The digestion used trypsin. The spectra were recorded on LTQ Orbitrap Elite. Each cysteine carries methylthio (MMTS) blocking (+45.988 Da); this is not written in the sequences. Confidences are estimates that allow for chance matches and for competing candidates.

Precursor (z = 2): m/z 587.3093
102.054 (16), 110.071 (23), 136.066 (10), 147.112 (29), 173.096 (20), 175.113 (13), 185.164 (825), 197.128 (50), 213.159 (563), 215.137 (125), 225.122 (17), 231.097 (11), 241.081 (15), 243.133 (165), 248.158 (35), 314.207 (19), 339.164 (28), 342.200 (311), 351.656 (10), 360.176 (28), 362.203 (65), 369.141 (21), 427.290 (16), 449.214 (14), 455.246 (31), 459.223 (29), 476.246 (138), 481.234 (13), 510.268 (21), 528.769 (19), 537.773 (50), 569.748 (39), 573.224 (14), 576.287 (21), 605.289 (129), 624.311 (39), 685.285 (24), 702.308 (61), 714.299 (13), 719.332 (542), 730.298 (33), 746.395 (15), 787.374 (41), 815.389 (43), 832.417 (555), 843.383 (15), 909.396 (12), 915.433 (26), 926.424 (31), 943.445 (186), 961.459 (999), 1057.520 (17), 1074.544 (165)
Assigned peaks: y(1)+ +K at 147.11, y(2)+ +T at 248.16, y(3)+ +N at 362.20, y(4)+ +N at 476.25, y(5)+ +E at 605.29, y(6)+ +N at 719.33, y(7)+ +I at 832.42, y(8)+ +E at 961.46, y(8)++ at 481.23, y(9)+ +L at 1074.54, y(9)++ at 537.77, b(2)+ +VL at 213.16, b(3)+ +E at 342.20, y(4)-NH3+ at 459.22, y(6)-NH3+ at 702.31, y(6)-NH3++ at 351.66, y(7)-NH3+ at 815.39, y(8)-H2O+ at 943.45, y(9)-NH3+ at 1057.52, y(9)-H2O++ at 528.77, a(2)+ at 185.16, a(3)+ at 314.21, internal LE-CO at 215.14, internal LE-H2O at 225.12, internal LE at 243.13, Imm-E at 102.05
Proposed peptide: VLEINENNTK
Confidence: 99%
Alternative assignments: none in contention
Modified residues: none
Formula: C49H84N14O19
Monoisotopic mass: 1172.6037 Da
Explained intensity: 89%
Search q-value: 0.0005